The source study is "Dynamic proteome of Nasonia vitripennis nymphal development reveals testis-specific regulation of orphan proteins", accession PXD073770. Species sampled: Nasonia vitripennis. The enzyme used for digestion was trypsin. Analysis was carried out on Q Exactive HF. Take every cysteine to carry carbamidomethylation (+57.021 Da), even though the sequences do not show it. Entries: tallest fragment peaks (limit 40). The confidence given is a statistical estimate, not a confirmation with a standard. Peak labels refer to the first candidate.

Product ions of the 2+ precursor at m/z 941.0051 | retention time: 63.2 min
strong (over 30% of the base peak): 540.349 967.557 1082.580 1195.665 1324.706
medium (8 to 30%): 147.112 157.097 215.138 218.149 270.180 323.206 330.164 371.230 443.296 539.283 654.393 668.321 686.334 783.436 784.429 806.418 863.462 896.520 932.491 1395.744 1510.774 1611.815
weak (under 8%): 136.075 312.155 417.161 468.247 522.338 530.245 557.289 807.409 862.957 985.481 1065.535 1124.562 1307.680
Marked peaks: y1 = 147.112 | y2 = 218.149 | y4 = 443.296 | y5 = 540.349 | y6 = 654.393 | y7 = 783.436 | y8 = 896.520 | y9 = 967.557 | y10 = 1082.580 | y11 = 1195.665 | y12 = 1324.706 | y13 = 1395.744 | y14 = 1510.774 | y15 = 1611.815 | y15++ = 806.418 | y16++ = 862.957 | b2 = 157.097 | b3 = 270.180 | b4 = 371.230 | b6 = 557.289 | b7 = 686.334 | b10 = 985.481 | y12-NH3 = 1307.680 | b5-H2O = 468.247 | b6-H2O = 539.283 | b7-H2O = 668.321 | prec-NH3++ = 932.491 | int. LT = 215.138 | int. LTD-H2O = 312.155 | int. PPK = 323.206 | int. LTD = 330.164 | int. TDAE = 417.161 | y16++ isotope = 863.462
Top hit: GVLTDAELDALENPPKAK
How sure: very strong, 99%
Other possibilities: none close
Modifications: none
Intensity explained: 92%
Measured neutral mass: 1879.996 Da
Stretches of unproven order: G1-V2, P15-K16